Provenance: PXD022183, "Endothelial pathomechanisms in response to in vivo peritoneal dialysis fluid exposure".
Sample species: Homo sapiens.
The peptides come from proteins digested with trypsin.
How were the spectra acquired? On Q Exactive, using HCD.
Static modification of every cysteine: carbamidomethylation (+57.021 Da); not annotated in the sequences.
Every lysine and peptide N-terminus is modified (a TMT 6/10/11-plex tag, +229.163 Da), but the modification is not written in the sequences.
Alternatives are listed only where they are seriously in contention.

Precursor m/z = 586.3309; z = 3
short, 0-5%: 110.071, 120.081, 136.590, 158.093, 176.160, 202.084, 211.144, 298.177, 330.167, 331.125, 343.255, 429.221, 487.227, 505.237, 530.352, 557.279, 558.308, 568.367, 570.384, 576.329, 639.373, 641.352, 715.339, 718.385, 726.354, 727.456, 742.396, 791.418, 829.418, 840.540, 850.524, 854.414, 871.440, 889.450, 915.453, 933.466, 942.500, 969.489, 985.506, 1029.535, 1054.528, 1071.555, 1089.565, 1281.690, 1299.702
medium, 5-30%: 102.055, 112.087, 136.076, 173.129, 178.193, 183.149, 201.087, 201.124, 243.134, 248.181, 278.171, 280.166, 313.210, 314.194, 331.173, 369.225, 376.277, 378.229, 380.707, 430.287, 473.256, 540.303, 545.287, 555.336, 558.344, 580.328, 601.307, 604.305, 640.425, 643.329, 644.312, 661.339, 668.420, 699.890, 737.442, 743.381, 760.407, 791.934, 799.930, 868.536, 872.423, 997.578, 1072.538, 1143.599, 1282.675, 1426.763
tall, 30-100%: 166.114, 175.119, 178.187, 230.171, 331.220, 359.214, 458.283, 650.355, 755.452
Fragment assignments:
ion	m/z
y1	175.119
y2	331.220
y2 2+	166.114
y5	661.339
y5 2+	331.173
y6	760.407
y6 2+	380.707
y7	889.450
y9	1089.565
y9 2+	545.287
y11	1299.702
y11 2+	650.355
y12 2+	699.890
b1	359.214
b2	458.283
b3	555.336
b4	668.420
b5	755.452
b6	868.536
b7	997.578
b11	1426.763
b12 2+	791.934
y1-NH3	158.093
y2-H2O	313.210
y2-NH3	314.194
y3-NH3	429.221
y4-NH3	557.279
y5-H2O	643.329
y5-NH3	644.312
y6-H2O	742.396
y6-NH3	743.381
y7-H2O	871.440
y7-NH3	872.423
y8-NH3	985.506
y9-H2O	1071.555
y9-NH3	1072.538
y11-H2O	1281.690
y11-NH3	1282.675
y11-H2O 2+	641.352
b5-H2O	737.442
b6-H2O	850.524
a2	430.287
a4	640.425
a5	727.456
a6	840.540
parent-H2O 3+	580.328
internal IS-CO	173.129
internal PI-CO	183.149
internal IS	201.124
internal PI	211.144
internal LE	243.134
internal PIS-H2O	280.166
internal PIS	298.177
internal SLE	330.167
internal SQD	331.125
internal SQDR	487.227
internal PISLE	540.303
internal PISLEV	639.373
imm(E)	102.055
imm(R-NH3)	112.087
intact tag	230.171
Peptide matches:
1. EVPISLEVSQDRR (prob. 99%)
Modified residues: only the fixed ones | Formula: C72[13C]4H130N21[15N]O25 | Calculated monoisotopic mass: 1755.9682 Da | Precursor mass error: +1.5 ppm | Explained intensity: 79% | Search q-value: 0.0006 | Organism: Homo sapiens | Order taken from the database: S9-D11